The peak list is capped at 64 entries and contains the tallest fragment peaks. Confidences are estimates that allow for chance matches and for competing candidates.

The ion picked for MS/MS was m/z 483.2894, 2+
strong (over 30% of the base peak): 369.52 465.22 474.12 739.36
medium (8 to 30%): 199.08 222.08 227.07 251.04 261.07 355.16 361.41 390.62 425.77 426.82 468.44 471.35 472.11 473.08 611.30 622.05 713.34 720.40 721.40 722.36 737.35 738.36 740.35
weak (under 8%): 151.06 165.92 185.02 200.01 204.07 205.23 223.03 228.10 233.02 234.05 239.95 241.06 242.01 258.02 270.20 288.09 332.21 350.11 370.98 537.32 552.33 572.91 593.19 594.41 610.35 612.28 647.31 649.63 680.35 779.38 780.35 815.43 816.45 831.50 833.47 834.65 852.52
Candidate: IIQEPPHK[Label:2H(4)] [99%]
PTMs: a SILAC label on K8
Elemental formula: C44H68[2H]4N12O12
Taxon: Homo sapiens
Order not fixed by the main ion series: E4-P6
Assignments: 151.06: y1, 288.09: y2, 611.30: y5, 739.36: y6, 852.52: y7, 426.82: y7 2+, 227.07: b2, 355.16: b3, 815.43: b7, 270.20: y2-H2O, 465.22: y4-NH3, 722.36: y6-NH3, 199.08: a2, 474.12: precursor-H2O 2+, 612.28: y5 iso1, 740.35: y6 iso1, 816.45: b7 iso1

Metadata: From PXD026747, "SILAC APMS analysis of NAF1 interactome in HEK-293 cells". Source species: Homo sapiens. Sample details: strain: Flp-In T-REx 293; material: cells; time: 3 h induction. Protein digestion was performed with trypsin. Note that the instrument was LTQ Orbitrap Elite. Fragment m/z values are accurate only to about 0.5.